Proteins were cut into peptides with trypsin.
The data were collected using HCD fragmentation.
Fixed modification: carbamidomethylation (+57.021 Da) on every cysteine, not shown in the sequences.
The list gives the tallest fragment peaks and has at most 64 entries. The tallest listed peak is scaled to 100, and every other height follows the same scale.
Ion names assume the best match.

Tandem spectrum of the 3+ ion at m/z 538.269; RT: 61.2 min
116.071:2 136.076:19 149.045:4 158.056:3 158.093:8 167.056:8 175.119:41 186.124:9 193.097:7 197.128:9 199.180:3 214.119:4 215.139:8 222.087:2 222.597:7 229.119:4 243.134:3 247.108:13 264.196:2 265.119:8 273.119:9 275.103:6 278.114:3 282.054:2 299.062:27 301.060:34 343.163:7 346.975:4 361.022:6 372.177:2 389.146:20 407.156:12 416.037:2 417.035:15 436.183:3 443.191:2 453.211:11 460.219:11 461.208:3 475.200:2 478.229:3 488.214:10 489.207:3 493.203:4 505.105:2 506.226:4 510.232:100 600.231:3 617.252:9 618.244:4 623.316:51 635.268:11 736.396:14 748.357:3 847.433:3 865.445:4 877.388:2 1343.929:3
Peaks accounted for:
- 175.119: y1 +R
- 453.211: y3 +YD
- 510.232: y4 +G
- 623.316: y5 +L
- 736.396: y6 +I
- 865.445: y7 +E
- 407.156: b3 +EYN
- 506.226: b4 +V
- 635.268: b5 +E
- 748.357: b6 +I
- 877.388: b7 +E
- 158.093: y1-NH3
- 273.119: y2-NH3
- 436.183: y3-NH3
- 493.203: y4-NH3
- 247.108: y4-NH3++
- 847.433: y7-H2O
- 275.103: b2-H2O
- 389.146: b3-H2O
- 488.214: b4-H2O
- 617.252: b5-H2O
- 618.244: b5-NH3
- 265.119: a2
- 478.229: a4
- 186.124: NV-CO internal
- 214.119: NV internal
- 215.139: EI-CO internal
- 229.119: VE internal
- 243.134: EI internal
- 278.114: YN internal
- 343.163: NVE internal
- 372.177: EIE internal
- 136.076: Y immonium
Sequences that fit:
* EYNVEIEILGYDR, probability 0.99
Modifications: none; Source protein: GTP pyrophosphokinase (relA, O54408); Species: Bacillus subtilis; Measured neutral mass: 1611.785 Da; Residues whose order the peaks leave open: E1-N3, Y11-D12